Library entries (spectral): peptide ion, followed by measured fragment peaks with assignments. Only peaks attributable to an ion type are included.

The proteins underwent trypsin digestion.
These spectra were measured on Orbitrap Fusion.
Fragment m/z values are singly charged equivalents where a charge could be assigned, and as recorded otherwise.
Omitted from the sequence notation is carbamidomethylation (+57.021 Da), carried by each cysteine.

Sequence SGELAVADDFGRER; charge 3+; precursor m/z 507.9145
102.06 55 (imm(E))
117.07 25 (a2)
120.08 40 (imm(F))
145.06 59 (b2)
175.12 58 (y1)
274.10 71 (b3)
390.19 8 (y6^2+)
483.23 22 (y8^2+)
624.82 36 (y11^2+)
664.35 66 (y5)
717.85 11 (y13^2+)
877.38 9 (y7-NH3)
1064.51 47 (y9)
1135.55 100 (y10)
Confidence: 0.99

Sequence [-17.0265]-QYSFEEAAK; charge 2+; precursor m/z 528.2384
102.06 21 (imm(E))
120.08 100 (imm(F))
129.10 83 (y1-H2O)
130.09 25 (y1-NH3)
136.08 66 (imm(Y))
147.11 35 (y1)
201.12 17 (y2-NH3)
247.11 48 (a2)
289.19 24 (y3)
362.14 9 (b3)
418.22 18 (y4)
547.27 37 (y5)
781.37 12 (y7)
Confidence: 0.99